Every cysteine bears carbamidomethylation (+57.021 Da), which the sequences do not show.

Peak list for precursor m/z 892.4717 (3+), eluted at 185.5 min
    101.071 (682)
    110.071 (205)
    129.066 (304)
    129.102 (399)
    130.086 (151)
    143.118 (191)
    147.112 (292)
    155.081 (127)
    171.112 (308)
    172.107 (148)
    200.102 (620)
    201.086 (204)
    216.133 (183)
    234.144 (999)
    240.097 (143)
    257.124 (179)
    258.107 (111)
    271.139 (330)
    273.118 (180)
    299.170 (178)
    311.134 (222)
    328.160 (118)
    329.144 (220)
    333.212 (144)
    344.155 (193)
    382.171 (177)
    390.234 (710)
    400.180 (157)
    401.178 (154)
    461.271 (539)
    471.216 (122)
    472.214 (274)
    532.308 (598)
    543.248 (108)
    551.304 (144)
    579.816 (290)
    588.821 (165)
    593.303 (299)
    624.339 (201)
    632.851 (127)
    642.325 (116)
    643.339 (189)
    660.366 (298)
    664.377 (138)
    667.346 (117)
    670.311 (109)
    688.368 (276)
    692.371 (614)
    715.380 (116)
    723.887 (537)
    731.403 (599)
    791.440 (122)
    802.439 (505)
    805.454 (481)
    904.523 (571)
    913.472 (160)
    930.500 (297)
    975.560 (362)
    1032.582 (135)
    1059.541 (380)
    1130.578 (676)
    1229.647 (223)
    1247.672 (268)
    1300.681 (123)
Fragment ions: y1 (147.112), y2 (234.144), y3 (333.212), y4 (390.234), y5 (461.271), y6 (532.308), y7 (660.366), y8 (731.403), y9 (802.439), y10 (930.500), y11 (1059.541), y12 (1130.578), y13 (1229.647), y14 (1300.681), b2 (171.112), b6 (593.303), b7 (692.371), b8 (805.454), b9 (904.523), b10 (975.560), b11 (1032.582), b13++ (588.821), b14 (1247.672), b14++ (624.339), b15++ (688.368), b16++ (723.887), y1-H2O (129.102), y1-NH3 (130.086), y2-H2O (216.133), y7-NH3 (643.339), y10-NH3 (913.472), y14-NH3++ (642.325), b12-H2O++ (551.304), b13-H2O++ (579.816), b16-NH3++ (715.380), a2 (143.118), a7 (664.377), internal AG (129.066), internal AQ-CO (172.107), internal AQ (200.102), internal AE (201.086), internal EQ-H2O (240.097), internal GAQ (257.124), internal EQ (258.107), internal AQA (271.139), internal AGSG (273.118), internal QAV (299.170), internal AEQ-H2O (311.134), internal GAQA (328.160), internal AEQ (329.144), internal SGAQ (344.155), internal AEQA (400.180), imm. Q (101.071), imm. H (110.071)
Peptide candidates:
1. LGGEVHVLVAGSGAQAVAEQAAQAAGVSK, 99%
Monoisotopic mass: 2674.4038 Da
Precursor error: -3.9 ppm
Source protein: Electron transfer flavoprotein FAD-binding domain protein (etfA_2, A0ABR4RA79)
Order taken from the database: L1-G2, G3-H6, S12-G13

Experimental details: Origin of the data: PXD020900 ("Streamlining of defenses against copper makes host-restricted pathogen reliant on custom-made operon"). Taxon: Bordetella bronchiseptica. Recorded for this sample: material: cells; medium: Stainer-Scholte medium. Peptides were produced with trypsin as the protease. These spectra were measured on Q Exactive.